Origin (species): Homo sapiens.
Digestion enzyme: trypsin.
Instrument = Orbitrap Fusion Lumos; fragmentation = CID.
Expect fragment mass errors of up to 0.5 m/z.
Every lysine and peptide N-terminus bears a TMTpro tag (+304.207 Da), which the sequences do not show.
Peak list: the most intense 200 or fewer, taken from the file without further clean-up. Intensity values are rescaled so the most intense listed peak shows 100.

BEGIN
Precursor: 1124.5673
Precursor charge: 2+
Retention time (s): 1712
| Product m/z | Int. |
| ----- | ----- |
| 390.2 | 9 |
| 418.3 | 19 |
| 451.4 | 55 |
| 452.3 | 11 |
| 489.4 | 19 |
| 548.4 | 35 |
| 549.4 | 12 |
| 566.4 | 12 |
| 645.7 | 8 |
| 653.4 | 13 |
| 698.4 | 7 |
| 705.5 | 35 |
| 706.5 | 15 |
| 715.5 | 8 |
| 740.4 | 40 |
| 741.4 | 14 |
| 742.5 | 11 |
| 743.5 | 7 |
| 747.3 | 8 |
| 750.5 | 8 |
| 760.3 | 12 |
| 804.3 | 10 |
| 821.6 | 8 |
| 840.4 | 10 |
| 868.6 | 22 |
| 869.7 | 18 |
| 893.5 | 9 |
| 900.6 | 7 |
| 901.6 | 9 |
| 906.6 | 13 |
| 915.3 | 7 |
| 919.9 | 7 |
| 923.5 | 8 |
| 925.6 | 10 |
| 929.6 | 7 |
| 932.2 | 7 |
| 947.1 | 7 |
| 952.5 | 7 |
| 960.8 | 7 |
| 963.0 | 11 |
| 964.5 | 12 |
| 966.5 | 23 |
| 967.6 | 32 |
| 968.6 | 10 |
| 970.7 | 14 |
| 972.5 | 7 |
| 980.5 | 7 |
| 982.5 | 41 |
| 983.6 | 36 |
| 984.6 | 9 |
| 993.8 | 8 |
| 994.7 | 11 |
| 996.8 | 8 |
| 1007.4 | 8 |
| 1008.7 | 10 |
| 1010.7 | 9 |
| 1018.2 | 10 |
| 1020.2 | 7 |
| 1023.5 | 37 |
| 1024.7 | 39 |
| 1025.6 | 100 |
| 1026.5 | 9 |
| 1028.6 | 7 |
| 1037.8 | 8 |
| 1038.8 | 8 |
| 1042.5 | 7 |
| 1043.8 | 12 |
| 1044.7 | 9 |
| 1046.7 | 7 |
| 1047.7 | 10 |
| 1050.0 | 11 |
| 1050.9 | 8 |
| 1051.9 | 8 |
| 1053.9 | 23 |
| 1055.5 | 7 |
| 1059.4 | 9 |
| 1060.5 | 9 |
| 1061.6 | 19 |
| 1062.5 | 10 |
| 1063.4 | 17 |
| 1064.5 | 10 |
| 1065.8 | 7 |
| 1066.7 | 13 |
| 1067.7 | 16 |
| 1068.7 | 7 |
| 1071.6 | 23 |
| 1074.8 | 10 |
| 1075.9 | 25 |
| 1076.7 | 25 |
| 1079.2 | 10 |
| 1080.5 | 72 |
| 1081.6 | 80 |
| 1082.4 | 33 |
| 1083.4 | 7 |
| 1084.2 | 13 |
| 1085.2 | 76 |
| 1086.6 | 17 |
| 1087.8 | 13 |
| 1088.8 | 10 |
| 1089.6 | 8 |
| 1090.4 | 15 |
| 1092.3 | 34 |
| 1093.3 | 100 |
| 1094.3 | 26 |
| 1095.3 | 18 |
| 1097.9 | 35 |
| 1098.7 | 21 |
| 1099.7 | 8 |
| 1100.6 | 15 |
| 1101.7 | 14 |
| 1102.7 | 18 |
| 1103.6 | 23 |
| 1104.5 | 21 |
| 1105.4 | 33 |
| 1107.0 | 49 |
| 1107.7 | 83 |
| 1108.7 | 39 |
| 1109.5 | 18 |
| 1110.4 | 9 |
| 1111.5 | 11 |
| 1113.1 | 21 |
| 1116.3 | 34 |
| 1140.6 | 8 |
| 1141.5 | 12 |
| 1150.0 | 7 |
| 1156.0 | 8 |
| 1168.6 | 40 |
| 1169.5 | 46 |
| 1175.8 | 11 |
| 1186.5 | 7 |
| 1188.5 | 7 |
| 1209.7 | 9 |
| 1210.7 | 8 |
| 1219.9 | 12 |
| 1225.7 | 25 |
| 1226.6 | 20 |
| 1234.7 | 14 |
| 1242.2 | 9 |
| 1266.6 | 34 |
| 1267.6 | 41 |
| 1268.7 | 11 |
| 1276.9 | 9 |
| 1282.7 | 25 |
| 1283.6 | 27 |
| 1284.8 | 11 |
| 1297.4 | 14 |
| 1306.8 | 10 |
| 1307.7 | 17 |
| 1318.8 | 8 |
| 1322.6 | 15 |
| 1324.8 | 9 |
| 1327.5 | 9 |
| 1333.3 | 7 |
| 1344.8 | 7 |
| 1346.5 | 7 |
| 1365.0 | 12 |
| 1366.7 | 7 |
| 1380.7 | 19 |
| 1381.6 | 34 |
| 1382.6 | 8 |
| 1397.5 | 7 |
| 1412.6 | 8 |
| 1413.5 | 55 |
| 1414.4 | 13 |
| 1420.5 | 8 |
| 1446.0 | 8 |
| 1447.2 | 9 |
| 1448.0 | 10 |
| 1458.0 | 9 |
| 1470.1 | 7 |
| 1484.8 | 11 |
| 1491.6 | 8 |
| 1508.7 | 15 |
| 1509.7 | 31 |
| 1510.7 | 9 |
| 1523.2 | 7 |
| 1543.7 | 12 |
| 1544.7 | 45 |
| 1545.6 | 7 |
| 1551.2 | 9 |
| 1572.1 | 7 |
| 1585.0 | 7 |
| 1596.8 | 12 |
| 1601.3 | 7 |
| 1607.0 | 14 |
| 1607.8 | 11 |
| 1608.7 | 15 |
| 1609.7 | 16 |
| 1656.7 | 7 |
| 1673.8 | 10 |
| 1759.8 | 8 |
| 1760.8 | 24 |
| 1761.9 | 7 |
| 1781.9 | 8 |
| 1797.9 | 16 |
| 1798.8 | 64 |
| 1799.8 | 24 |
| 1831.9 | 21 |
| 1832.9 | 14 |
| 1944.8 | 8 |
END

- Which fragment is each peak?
  390.2: a1, 418.3: b1, 451.4: y1, 452.3: y1 13C, 489.4: b2, 548.4: a3, 566.4: y2, 653.4: y3, 705.5: b4, 706.5: b4 13C, 740.4: y4, 741.4: y4 13C, 868.6: b5, 964.5: b6-H2O, 966.5: y6, 982.5: b6, 1023.5: y7, 1080.5: y8, 1168.6: b7, 1225.7: b8, 1226.6: b8 13C, 1266.6: y9, 1282.7: b9, 1380.7: y10, 1508.7: b11, 1543.7: y11, 1759.8: y13, 1797.9: b14

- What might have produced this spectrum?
  #1 LASEYNWGGPESSDK (99%)

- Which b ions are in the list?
  b1, b2, b4, b5, b6, b7, b8, b9, b11 and b14.

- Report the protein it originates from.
  N-terminal kinase-like protein (SCYL1, Q96KG9), residues 721 to 735.